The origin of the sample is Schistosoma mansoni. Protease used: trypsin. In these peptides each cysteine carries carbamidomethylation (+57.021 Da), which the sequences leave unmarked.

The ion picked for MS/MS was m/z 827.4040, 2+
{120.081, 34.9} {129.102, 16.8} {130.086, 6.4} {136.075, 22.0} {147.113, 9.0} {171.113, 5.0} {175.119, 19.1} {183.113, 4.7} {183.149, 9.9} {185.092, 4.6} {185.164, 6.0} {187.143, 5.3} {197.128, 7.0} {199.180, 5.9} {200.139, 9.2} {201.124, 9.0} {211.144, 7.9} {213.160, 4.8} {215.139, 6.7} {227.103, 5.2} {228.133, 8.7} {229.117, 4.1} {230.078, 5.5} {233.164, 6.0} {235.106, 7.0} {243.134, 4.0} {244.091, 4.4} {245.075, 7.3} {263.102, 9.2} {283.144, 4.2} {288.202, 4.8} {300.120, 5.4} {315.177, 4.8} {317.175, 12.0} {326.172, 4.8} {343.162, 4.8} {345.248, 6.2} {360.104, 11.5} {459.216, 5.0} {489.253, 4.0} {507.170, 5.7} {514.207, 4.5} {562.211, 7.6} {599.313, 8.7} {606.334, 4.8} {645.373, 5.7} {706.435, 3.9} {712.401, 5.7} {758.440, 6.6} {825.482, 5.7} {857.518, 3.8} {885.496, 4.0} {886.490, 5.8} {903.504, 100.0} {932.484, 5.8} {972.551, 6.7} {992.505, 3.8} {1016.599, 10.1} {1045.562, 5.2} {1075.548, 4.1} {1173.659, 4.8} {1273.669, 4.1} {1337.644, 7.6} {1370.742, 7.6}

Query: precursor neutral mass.
1652.793 Da, where the mass equals 2 times (m/z − 1.00728).

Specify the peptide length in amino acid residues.
The peptide has 14 residues.

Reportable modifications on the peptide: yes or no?
The answer is no.

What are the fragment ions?
175.12	y1
288.20	y2
606.33	y5
903.50	y8
1016.60	y9
263.10	b2
507.17	b4
885.50	y8-H2O
235.11	a2
360.10	DED internal
120.08	Imm-F

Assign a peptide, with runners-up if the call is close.
FDEDMIPTVGFNLR (confident, 99%)

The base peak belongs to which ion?
m/z 903.504, ion y8, the last 8 residues (PTVGFNLR), charge 1+.

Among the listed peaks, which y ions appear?
y1, y2, y5, y8 and y9.